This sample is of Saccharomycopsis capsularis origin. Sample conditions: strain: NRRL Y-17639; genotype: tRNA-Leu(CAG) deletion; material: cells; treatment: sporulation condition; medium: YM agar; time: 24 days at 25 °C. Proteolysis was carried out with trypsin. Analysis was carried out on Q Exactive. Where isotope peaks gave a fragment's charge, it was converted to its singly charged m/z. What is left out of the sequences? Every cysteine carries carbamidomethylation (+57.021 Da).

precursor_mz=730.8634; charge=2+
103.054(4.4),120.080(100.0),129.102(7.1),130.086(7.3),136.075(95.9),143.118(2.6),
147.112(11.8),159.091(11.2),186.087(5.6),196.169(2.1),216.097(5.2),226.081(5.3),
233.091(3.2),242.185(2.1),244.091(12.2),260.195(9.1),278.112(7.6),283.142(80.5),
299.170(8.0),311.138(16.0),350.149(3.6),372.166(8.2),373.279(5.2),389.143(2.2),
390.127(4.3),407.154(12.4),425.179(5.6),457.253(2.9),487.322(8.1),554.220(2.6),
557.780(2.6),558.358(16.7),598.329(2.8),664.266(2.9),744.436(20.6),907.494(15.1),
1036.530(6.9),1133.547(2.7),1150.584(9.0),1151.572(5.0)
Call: FYNEYWANLLK - 0.99
Modified residues: none
Molecular formula: C72H97N15O18
Error: -0.9 ppm
Share of listed intensity explained: 93%
Bond coverage: 9 of 10
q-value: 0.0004
Precursor neutral mass: 1459.712 Da
Order not fixed by the main ion series: F1-Y2
Annotation: immonium F at 120.080, immonium Y at 136.075, a2 at 283.142, y6 at 744.436, y5 at 558.358, b2 at 311.138, y7 at 907.494, internal-YNE at 407.154, internal-NE at 244.091, y1 at 147.112, immonium W at 159.091, y2 at 260.195, y9 at 1150.584, internal-WAN at 372.166, y4 at 487.322, internal-ANL at 299.170, internal-YN at 278.112, y1-NH3 at 130.086, y1-H2O at 129.102, internal-AN at 186.087, b3 at 425.179, internal-NE-H2O at 226.081, y3 at 373.279, internal-NE-CO at 216.097, internal-YW at 350.149, y9-NH3 at 1133.547, b4 at 554.220, internal-YNE-H2O at 389.143, y2-H2O at 242.185